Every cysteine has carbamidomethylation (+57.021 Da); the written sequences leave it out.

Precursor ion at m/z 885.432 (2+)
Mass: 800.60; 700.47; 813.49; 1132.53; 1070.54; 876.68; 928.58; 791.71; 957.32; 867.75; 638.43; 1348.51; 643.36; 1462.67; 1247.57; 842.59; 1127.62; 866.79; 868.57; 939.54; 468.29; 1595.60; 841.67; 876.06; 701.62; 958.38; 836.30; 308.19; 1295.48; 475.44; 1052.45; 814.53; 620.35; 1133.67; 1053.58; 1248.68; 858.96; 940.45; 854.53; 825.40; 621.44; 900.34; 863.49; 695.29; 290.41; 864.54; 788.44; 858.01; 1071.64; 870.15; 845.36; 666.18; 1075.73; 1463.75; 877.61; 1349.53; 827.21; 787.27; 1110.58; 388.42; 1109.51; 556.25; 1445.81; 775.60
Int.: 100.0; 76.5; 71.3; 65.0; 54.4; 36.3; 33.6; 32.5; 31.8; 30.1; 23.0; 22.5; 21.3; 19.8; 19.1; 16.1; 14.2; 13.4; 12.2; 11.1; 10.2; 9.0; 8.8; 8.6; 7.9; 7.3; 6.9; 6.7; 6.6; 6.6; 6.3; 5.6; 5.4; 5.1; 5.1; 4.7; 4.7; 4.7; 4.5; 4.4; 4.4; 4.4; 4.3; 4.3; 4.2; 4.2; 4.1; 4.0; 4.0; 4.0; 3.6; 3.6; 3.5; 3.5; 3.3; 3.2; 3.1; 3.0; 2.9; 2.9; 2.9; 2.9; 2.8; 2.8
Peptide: VAHNTDGFDIGPASNVR
Chance of being right: 99%
Chemical formula: C75H116N24O26
Calculated mass: 1768.8493 Da
Share of listed intensity explained: 79%
Bonds covered: 13 of 16
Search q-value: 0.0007
Observed mass: 1768.849 Da
Specificity: one end was not made by the enzyme
What each peak is: 388.42 [y3], 475.44 [y4], 643.36 [y6], 700.47 [y7], 813.49 [y8], 928.58 [y9], 1075.73 [y10], 1132.53 [y11], 1247.57 [y12], 1348.51 [y13], 1462.67 [y14], 800.60 [y15 2+], 308.19 [b3], 638.43 [b6], 695.29 [b7], 842.59 [b8], 957.32 [b9], 1070.54 [b10], 1127.62 [b11], 1295.48 [b13], 1595.60 [b16], 1445.81 [y14-NH3], 620.35 [b6-H2O], 825.40 [b8-NH3], 939.54 [b9-H2O], 1052.45 [b10-H2O], 1109.51 [b11-H2O], 1110.58 [b11-NH3], 876.68 [precursor-H2O 2+], 701.62 [y7 iso1], 814.53 [y8 iso1], 958.38 [b9 iso1], 1071.64 [b10 iso1], 1133.67 [y11 iso1], 1248.68 [y12 iso1], 1349.53 [y13 iso1], 1463.75 [y14 iso1]

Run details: Sample: Verticillium longisporum. Supernatant proteins precipitated with TCA/acetone, separated by 12% SDS-PAGE, lanes cut into ten slices, in-gel trypsin digestion; C18 PepMap nano-LC with LTQ Velos Pro MS/MS; Proteome Discoverer Sequest/Mascot search, spectral counting. Recorded for this sample: strain: Vl43; material: culture supernatant (exoproteome); medium: simulated xylem medium; time: 4 days in test medium after 4 days pre-culture. Digestion protease: trypsin. Instrument = LTQ Orbitrap Velos; fragmentation = CID. Fragments were measured at unit resolution, so match them within 0.5 m/z.